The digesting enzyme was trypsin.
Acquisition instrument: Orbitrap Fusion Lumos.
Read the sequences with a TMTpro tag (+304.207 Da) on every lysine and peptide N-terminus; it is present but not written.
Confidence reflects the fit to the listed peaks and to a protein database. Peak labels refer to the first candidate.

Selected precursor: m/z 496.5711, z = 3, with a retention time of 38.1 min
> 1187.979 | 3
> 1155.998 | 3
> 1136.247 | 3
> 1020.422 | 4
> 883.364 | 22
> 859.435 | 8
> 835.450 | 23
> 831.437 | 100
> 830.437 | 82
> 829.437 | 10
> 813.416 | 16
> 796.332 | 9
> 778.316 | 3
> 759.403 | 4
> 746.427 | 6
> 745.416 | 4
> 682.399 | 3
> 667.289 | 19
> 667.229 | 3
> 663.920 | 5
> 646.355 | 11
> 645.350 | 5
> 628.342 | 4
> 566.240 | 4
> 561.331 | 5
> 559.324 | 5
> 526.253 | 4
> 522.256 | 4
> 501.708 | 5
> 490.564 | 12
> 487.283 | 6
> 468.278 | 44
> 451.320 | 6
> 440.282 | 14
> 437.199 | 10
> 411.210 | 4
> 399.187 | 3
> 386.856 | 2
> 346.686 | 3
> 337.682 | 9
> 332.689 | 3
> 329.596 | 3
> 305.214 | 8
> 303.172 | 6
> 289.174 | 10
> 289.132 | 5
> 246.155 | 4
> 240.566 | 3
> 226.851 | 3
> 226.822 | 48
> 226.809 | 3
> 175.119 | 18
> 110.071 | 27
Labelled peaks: 110.071 immonium H, 175.119 y1, 289.132 y2-NH3, 303.172 b2^2+, 305.214 intact tag, 337.682 b3-H2O^2+, 346.686 b3^2+, 411.210 b4^2+, 437.199 y3, 440.282 a1, 468.278 b1, 490.564 precursor-H2O^3+, 501.708 y8-H2O^2+, 526.253 b6^2+, 566.240 y4, 667.289 y5, 778.316 y6-H2O, 796.332 y6, 883.364 y7, 1020.422 y8
Putative peptide: YHSETEMMR
How sure: very strong, 99%
Calculated monoisotopic mass: 1486.6869 Da | Error: +3.1 ppm | Matched intensity: 36%